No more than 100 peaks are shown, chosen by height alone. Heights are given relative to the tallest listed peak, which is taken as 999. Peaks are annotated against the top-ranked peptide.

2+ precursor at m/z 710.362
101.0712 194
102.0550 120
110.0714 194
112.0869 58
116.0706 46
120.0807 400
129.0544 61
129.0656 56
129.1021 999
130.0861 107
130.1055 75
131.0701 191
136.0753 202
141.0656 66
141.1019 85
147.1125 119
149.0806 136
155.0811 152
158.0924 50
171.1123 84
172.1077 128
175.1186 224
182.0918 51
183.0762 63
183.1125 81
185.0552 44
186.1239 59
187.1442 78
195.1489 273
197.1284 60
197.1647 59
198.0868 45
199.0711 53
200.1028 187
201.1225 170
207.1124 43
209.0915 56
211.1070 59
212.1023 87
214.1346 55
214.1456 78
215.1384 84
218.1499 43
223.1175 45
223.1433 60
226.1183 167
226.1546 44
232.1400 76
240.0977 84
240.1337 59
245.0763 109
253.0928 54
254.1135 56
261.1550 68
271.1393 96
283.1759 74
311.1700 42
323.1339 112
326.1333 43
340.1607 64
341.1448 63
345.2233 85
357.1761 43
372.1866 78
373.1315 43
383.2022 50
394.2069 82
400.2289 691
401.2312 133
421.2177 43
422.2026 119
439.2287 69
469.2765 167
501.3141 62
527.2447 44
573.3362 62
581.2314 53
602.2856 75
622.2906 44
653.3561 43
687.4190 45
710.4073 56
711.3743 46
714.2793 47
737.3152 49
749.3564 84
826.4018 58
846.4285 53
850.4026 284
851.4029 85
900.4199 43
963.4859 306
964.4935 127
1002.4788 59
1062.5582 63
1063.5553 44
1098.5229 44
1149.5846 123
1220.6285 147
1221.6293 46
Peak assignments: y1 +R = 175.12 | y3 +PQ = 400.23 | y5 +SD = 602.29 | y6 +F = 749.36 | y7 +T = 850.40 | y8 +I = 963.49 | y9 +V = 1062.56 | y10 +S = 1149.58 | y11 +A = 1220.63 | b2 +QA = 200.10 | b3 +A = 271.14 | y1-17 = 158.09 | y3-17 = 383.20 | b2-18 = 182.09 | b2-17 = 183.08 | b3-17 = 254.11 | b4-18 = 340.16 | b4-17 = 341.14 | b5-18 = 439.23 | b7-18 = 653.36 | b10-18 = 1002.48 | a1 = 101.07 | a2 = 172.11 | Imm-R-17 = 112.09 | Imm-F = 120.08 | y3 iso1 = 401.23 | y7 iso1 = 851.40 | y8 iso1 = 964.49 | y9 iso1 = 1063.56 | y11 iso1 = 1221.63
Call: QAASVITFSDPQR
Reliability: confident
Modified residues: none | Theoretical neutral mass: 1418.7154 Da | Matched intensity: 38% | Bonds covered: 9 of 12 | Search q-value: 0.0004 | Source protein: Centrosomal protein of 152 kDa (Cep152, A2AUM9) | Protein positions: 147-159 | Taxon: Mus musculus | Order not fixed by the main ion series: Q1-A2, S9-D10, P11-Q12

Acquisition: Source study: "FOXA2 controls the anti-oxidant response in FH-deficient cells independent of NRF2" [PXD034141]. Material from Mus musculus was analysed. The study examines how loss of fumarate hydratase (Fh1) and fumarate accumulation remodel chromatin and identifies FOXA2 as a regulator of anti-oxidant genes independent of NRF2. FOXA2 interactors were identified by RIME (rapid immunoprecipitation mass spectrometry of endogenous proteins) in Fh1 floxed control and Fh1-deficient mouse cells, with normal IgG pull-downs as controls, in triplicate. The protein sample was treated with trypsin for digestion. Precursors were fragmented using HCD; instrument: Q Exactive HF.